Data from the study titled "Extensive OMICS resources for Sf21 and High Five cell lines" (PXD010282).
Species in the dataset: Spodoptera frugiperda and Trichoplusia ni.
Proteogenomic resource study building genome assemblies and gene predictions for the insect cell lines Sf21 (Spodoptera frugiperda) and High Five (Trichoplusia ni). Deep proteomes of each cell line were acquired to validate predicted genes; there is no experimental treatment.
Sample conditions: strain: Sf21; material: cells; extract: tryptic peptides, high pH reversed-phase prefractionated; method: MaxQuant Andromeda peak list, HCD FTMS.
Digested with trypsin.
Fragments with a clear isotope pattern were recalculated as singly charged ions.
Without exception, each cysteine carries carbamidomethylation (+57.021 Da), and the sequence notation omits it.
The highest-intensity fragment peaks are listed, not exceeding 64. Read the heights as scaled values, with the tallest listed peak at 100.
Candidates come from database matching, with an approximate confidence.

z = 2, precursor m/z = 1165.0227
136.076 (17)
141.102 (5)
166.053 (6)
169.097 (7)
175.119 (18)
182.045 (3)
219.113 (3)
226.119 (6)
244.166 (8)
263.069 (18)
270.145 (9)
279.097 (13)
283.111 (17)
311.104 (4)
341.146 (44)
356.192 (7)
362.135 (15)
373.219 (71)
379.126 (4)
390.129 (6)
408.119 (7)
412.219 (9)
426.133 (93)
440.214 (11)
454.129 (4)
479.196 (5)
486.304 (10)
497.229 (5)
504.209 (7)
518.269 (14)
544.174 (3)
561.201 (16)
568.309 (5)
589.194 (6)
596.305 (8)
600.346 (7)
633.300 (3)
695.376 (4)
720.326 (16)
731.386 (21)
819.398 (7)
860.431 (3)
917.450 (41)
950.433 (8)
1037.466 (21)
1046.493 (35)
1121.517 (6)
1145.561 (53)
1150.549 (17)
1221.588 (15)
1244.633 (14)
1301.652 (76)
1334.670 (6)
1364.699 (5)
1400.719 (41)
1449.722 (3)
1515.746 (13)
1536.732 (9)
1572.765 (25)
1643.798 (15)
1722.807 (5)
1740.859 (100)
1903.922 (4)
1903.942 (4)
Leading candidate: YDM[+15.9949]YPAGDVGVVEGEMNIPTR (confidence 0.99)
Elemental formula: C100H153N25O35S2; Calculated mass: 2328.0402 Da; Share of listed intensity explained: 79%; Cleavages seen: 18 of 20; Order not shown by the fragments: Y1-D2, P19-T20
Fragment annotation: 136.076: imm Y; 141.102: PA-CO internal; 169.097: PA internal; 175.119: y1; 226.119: PAG internal; 263.069: DM[+15.9949] internal; 279.097: b2; 283.111: M[+15.9949]Y-CO internal; 311.104: M[+15.9949]Y internal; 341.146: PAGD internal; 356.192: y3-NH3; 362.135: b3-CH4SO; 373.219: y3; 408.119: b3-H2O; 426.133: b3; 440.214: PAGDV internal; 479.196: M[+15.9949]YPA internal; 486.304: y4; 561.201: a4; 589.194: b4; 600.346: y5; 731.386: y6; 860.431: y7; 917.450: y8; 1046.493: y9; 1145.561: y10; 1244.633: y11; 1301.652: y12; 1400.719: y13; 1515.746: y14; 1572.765: y15; 1643.798: y16; 1740.859: y17; 1903.922: y18